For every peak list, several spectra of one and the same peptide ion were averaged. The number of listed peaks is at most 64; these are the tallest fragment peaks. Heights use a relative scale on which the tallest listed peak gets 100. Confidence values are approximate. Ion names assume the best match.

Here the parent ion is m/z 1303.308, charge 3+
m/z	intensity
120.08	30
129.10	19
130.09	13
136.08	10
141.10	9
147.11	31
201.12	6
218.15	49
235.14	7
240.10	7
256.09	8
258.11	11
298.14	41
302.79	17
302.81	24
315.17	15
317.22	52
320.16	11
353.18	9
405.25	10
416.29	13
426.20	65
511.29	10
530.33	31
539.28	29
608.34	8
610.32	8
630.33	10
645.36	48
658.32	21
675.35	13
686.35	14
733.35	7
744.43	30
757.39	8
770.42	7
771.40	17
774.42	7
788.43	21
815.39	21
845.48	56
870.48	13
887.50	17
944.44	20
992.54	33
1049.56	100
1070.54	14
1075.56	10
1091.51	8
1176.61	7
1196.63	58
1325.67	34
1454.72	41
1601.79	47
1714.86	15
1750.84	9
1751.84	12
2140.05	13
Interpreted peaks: 147.11 [y1], 218.15 [y2], 317.22 [y3], 416.29 [y4], 530.33 [y5], 645.36 [y6], 744.43 [y7], 845.48 [y8], 992.54 [y9], 1049.56 [y10], 1196.63 [y11], 1325.67 [y12], 1454.72 [y13], 1601.79 [y14], 1714.86 [y15], 2140.05 [y19], 1070.54 [y19^2], 320.16 [b3], 675.35 [b7], 788.43 [b8], 887.50 [b9], 1075.56 [b11], 1176.61 [b12], 129.10 [y1-H2O], 130.09 [y1-NH3], 201.12 [y2-NH3], 658.32 [b7-NH3], 770.42 [b8-H2O], 771.40 [b8-NH3], 870.48 [b9-NH3], 1750.84 [b18-H2O], 1751.84 [b18-NH3], 235.14 [a2], 240.10 [internal EQ-H2O], 258.11 [internal EQ], 298.14 [internal PAE], 426.20 [internal PAEQ], 539.28 [internal PAEQL], 686.35 [internal PAEQLF], 120.08 [imm(F)], 136.08 [imm(Y)]
Top candidate: YVGLNGAIVGMTTFGESAPAEQLFEEFGFTVDNVVAK (firm)
Chemical formula: C178H267N41O56S; Intensity explained: 84%; Bond coverage: 22 of 36

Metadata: Biological source: Escherichia coli. The peptide ions were fragmented by HCD.